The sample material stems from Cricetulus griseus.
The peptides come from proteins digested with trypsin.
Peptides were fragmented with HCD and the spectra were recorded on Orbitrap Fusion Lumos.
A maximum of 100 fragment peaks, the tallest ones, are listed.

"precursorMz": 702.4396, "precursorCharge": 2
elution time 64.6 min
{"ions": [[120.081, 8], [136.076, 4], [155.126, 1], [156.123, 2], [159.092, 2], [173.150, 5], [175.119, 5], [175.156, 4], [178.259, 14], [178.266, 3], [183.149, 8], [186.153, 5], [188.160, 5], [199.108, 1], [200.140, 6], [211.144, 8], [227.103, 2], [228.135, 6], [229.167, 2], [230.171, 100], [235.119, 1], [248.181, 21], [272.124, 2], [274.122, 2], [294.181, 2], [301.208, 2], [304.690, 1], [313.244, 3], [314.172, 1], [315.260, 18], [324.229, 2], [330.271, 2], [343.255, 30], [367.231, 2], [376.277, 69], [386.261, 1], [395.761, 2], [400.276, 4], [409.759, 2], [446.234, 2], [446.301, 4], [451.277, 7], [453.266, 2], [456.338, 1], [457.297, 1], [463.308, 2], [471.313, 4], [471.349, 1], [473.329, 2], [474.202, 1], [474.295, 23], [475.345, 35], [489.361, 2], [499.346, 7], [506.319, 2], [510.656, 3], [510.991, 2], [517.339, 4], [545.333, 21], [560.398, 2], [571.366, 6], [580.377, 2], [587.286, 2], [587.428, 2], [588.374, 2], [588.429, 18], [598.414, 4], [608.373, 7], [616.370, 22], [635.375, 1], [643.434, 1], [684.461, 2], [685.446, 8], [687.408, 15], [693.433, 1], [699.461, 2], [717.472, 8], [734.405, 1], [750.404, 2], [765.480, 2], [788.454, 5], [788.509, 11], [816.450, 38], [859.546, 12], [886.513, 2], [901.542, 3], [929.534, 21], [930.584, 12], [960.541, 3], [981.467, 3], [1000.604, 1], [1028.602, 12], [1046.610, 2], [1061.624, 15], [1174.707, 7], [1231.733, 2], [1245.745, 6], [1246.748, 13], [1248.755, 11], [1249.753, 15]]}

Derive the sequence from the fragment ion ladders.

In neutral form, the 2+ precursor at m/z 702.4396 has a mass of 1402.865 Da.

Series: y; read from: C-terminus; start: water plus a proton (19.018):
y1 376.277: +357.259 = K(+229.16)
y2 475.345: +99.068 = V
y3 588.429: +113.084 = L/I
y4 717.472: +129.043 = E
y5 788.509: +71.037 = A
y6 859.546: +71.037 = A
y7 930.584: +71.038 = A
y8 1061.624: +131.040 = M
Mass difference, last y ion to MH+: 342.25 = L/I with the terminal +229.16

The b series is read from the N-terminus and starts from a proton (1.007):
b1 343.255: +342.248 = L/I with the terminal +229.16
b2 474.295: +131.040 = M
b3 545.333: +71.038 = A
b4 616.370: +71.037 = A
b5 687.408: +71.038 = A
b6 816.450: +129.042 = E
b7 929.534: +113.084 = L/I
b8 1028.602: +99.068 = V
Difference between MH+ less water and the last b ion: 357.26 = K(+229.16)

Answer: the peptide is (+229.16)-LMAAAELVK(+229.16), with calculated mass 1402.862 Da. These steps cannot tell L from I.

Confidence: 0.99
What each peak is:
376.277 → y1 +K(+229.16)
475.345 → y2 +V
588.429 → y3 +L
717.472 → y4 +E
788.509 → y5 +A
859.546 → y6 +A
930.584 → y7 +A
1061.624 → y8 +M
343.255 → b1 +(+229.16)-L
474.295 → b2 +M
545.333 → b3 +A
616.370 → b4 +A
687.408 → b5 +A
816.450 → b6 +E
929.534 → b7 +L
1028.602 → b8 +V
699.461 → y4-H2O
315.260 → a1
446.301 → a2
517.339 → a3
588.374 → a4
788.454 → a6
901.542 → a7
1000.604 → a8
693.433 → p-H2O++
272.124 → internal-AAE
274.122 → internal-MAA
314.172 → internal-AEL
230.171 → intact tag